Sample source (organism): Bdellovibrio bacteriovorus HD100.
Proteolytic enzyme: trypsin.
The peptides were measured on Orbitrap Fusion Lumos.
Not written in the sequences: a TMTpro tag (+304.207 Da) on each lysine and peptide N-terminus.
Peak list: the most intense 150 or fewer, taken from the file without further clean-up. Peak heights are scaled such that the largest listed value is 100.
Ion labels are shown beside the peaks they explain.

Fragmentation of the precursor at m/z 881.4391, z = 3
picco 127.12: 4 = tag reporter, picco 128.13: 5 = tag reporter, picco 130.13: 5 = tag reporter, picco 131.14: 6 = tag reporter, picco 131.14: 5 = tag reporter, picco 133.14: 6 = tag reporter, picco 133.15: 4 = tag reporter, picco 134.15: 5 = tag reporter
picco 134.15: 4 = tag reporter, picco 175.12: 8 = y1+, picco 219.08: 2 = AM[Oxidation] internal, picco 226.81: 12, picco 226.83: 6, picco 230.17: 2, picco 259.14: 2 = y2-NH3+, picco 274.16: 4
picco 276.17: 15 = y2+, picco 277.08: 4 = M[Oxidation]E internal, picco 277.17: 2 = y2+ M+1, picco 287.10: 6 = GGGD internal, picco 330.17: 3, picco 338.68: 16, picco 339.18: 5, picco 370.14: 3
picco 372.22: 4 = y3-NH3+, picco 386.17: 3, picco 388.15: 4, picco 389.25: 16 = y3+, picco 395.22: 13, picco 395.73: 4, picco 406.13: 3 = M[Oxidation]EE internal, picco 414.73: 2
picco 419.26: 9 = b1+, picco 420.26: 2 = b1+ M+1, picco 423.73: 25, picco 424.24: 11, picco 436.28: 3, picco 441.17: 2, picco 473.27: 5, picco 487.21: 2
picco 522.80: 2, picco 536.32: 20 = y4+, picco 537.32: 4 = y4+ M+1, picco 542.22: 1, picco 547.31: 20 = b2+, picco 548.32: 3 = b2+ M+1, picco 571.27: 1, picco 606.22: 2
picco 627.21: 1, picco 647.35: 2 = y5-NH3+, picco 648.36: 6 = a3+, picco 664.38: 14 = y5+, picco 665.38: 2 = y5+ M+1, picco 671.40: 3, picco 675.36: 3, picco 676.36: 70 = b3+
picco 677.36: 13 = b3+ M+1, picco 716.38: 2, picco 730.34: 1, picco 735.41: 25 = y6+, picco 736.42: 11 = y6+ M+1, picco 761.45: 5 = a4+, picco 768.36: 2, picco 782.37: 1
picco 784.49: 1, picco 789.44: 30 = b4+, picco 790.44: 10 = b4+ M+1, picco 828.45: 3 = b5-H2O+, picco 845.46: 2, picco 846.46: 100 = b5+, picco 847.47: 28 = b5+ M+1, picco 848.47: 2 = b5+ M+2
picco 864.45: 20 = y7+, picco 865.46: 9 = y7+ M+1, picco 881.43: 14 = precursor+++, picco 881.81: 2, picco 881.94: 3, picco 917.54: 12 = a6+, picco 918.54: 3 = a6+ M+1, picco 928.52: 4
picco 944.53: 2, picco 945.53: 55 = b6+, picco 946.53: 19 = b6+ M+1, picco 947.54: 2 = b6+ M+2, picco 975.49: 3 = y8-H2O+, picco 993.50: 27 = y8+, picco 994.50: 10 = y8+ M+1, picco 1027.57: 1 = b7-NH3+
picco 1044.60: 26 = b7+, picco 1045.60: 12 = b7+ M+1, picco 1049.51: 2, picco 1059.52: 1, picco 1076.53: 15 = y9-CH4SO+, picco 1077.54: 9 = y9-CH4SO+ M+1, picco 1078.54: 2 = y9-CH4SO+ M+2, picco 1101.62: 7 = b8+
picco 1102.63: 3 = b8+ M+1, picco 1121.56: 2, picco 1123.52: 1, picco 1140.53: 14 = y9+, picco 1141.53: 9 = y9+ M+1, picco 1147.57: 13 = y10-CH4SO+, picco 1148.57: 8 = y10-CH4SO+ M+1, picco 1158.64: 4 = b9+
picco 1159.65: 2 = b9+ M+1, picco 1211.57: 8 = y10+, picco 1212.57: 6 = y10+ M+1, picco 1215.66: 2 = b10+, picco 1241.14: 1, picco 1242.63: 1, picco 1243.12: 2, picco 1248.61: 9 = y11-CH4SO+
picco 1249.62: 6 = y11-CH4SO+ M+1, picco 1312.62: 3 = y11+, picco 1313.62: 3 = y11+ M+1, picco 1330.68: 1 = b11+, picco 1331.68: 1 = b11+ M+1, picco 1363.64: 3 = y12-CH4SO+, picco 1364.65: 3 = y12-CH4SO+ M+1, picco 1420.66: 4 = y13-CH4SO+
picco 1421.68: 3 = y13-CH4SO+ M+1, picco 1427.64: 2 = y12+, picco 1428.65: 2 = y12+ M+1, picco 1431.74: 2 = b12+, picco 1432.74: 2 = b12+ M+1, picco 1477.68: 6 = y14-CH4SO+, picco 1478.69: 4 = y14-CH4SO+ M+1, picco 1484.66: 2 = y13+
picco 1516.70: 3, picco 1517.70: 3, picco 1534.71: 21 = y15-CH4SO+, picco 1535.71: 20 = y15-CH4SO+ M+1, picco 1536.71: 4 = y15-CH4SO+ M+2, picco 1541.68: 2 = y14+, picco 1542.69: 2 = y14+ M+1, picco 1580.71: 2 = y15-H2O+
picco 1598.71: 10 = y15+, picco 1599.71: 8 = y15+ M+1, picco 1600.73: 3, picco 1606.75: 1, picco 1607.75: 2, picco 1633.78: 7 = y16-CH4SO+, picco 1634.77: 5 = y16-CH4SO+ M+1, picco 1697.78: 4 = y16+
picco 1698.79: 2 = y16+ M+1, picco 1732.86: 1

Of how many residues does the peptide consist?
The peptide has 22 residues.

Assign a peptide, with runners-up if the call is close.
NQEIGVVGGGDTAM[Oxidation]EEAQFLTR (high)